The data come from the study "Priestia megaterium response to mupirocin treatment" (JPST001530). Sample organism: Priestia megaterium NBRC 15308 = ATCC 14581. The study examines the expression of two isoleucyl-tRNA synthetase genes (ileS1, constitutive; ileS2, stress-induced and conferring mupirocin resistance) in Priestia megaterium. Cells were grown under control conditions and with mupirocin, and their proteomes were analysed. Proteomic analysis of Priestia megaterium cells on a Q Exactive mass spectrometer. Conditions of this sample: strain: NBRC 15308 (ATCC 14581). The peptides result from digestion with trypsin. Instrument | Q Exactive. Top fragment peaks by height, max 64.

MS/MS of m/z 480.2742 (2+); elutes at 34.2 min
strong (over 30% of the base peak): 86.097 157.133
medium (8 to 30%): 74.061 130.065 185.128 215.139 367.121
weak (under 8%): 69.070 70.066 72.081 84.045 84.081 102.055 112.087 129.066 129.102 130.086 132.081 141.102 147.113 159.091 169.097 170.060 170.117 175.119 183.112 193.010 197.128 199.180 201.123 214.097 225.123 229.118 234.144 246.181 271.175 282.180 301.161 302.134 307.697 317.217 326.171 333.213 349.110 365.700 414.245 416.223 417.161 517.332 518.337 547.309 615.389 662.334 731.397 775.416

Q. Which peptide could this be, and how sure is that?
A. {"ALIDTEAVK": "firm"}

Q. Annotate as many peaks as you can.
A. V immonium = 72.081, T immonium = 74.061, E-H2O immonium = 84.045, K-NH3 immonium = 84.081, L/I immonium = 86.097, E immonium = 102.055, y1-H2O = 129.102, y1-NH3 = 130.086, y1 = 147.113, a2 = 157.133, b2 = 185.128, int(ID-CO) = 201.123, int(ID) = 229.118, y2 = 246.181, int(TEA) = 302.134, y3 = 317.217, int(DTEA) = 417.161, y5 = 547.309, y6 = 662.334, y7 = 775.416

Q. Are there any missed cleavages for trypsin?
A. Zero.

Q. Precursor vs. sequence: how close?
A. By calculation the m/z is 480.2740, which means an error of +0.3 ppm.

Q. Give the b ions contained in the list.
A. b2.